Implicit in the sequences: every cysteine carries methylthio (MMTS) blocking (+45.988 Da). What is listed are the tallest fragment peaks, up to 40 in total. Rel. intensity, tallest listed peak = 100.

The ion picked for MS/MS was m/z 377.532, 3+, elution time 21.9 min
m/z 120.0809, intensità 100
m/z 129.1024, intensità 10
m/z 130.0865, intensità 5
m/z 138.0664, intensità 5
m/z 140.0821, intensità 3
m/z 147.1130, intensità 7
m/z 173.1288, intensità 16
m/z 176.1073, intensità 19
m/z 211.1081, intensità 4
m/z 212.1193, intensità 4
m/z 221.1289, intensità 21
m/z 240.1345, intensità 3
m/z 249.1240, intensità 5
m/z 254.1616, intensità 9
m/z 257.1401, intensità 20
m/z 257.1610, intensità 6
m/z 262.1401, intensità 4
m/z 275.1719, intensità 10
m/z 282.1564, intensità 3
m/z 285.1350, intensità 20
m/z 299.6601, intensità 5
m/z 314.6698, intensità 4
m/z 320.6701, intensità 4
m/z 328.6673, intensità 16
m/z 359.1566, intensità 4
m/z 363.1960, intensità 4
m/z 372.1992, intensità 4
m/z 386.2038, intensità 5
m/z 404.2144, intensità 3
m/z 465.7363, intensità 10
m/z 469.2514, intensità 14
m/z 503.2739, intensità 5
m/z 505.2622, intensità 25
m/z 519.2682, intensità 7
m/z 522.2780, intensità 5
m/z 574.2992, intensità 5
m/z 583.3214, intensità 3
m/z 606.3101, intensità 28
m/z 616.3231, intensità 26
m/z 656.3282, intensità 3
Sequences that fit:
1. SIRPEATNDK, high, 90%
Matched intensity: 14%
Observed mass: 1129.574 Da
Residues the ladder does not order: R3-E5, A6-N8
Labelled peaks: y1-H2O at 129.1024 | y1-NH3 at 130.0865 | y1 at 147.1130 | a2 at 173.1288 | y2 at 262.1401 | y3-NH3 at 359.1566 | y8^2+ at 465.7363 | y9^2+ at 522.2780 | b5 at 583.3214

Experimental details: Species: Arabidopsis thaliana. Seedlings in ½ MS or nitrogen-free ½ MS overnight, 50 µM biotin 1 h; streptavidin pull-down, on-bead trypsin digestion; nanoLC C18 120 min gradient, Orbitrap Exploris 480 DDA with FAIMS (CV −45/−60/−75 V). Experimental condition: strain: Col-0; material: seedlings, 7-day-old; extract: streptavidin pull-down of biotinylated proteins, on-bead trypsin digest. The digestion used trypsin. Recorded with HCD fragmentation (instrument: Orbitrap Exploris 480).